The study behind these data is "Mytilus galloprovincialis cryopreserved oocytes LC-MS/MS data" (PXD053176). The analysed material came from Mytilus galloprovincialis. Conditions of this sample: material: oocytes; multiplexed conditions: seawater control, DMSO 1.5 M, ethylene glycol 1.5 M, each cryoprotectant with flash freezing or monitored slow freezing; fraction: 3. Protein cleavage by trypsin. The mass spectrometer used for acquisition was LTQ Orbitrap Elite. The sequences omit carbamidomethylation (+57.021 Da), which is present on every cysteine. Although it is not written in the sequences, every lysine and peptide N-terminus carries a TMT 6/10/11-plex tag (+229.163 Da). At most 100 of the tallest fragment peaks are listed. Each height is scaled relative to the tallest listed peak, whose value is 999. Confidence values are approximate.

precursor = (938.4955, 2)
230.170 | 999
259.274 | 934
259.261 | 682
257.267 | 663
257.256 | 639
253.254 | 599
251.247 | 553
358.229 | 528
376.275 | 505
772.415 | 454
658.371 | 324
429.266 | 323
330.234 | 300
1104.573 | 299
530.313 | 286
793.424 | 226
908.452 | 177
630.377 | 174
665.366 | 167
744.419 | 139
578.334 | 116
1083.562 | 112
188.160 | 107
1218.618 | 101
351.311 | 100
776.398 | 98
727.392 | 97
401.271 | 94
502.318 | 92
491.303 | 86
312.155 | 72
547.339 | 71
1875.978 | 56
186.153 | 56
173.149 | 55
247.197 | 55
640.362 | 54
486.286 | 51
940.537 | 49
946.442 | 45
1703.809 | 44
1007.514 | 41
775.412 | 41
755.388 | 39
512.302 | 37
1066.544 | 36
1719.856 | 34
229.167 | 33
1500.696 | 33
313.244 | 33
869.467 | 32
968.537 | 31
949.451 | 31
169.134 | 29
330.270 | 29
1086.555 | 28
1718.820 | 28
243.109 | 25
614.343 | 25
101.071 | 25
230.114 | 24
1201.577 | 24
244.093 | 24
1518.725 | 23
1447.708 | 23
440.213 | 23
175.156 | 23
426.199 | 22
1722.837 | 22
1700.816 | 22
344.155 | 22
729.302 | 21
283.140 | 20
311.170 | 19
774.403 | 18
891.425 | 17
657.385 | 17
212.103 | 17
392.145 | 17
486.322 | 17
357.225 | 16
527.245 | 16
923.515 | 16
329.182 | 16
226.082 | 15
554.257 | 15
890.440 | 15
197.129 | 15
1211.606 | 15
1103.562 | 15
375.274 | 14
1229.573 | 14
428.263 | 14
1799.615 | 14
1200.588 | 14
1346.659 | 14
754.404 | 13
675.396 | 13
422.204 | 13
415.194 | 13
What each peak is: y1 +K (376.275); y2 +D (491.303); y3 +S (578.334); y4 +S (665.366); y5 +Q (793.424); y6 +D (908.452); y7 +V (1007.514); y8 +P (1104.573); y9 +N (1218.618); b1 +Q (358.229); b2 +A (429.266); b3 +T (530.313); b4 +Q (658.371); b5 +N (772.415); b6 +P (869.467); b7 +V (968.537); b8 +D (1083.562); y5-H2O (775.412); y5-NH3 (776.398); y6-H2O (890.440); y6-NH3 (891.425); y8-H2O (1086.555); b3-H2O (512.302); b4-H2O (640.362); b5-H2O (754.404); b5-NH3 (755.388); b8-NH3 (1066.544); a1 (330.234); a2 (401.271); a3 (502.318); a4 (630.377); a5 (744.419); a7 (940.537); precursor (1875.978); internal PV-CO (169.134); internal PV (197.129); internal NP (212.103); internal TQ (230.114); internal QN (243.109); internal DQ (244.093); internal NPV (311.170); internal PVD (312.155); internal TQN (344.155); internal ATQN (415.194); internal NPVD (426.199); internal PVDQ (440.213); internal PVDQS (527.245); imm(Q) (101.071); tag ion (230.170)
Leading candidate: QATQNPVDQSSDK
Match confidence: confident
Modified residues: only the fixed ones
Calculated monoisotopic mass: 1874.9740 Da
Backbone bonds with an ion: 12 of 12
From protein: Vitellogenin (MGAL_10B083961, A0A8B6F3S5)
Taxon: Mytilus galloprovincialis
Measured neutral mass: 1874.976 Da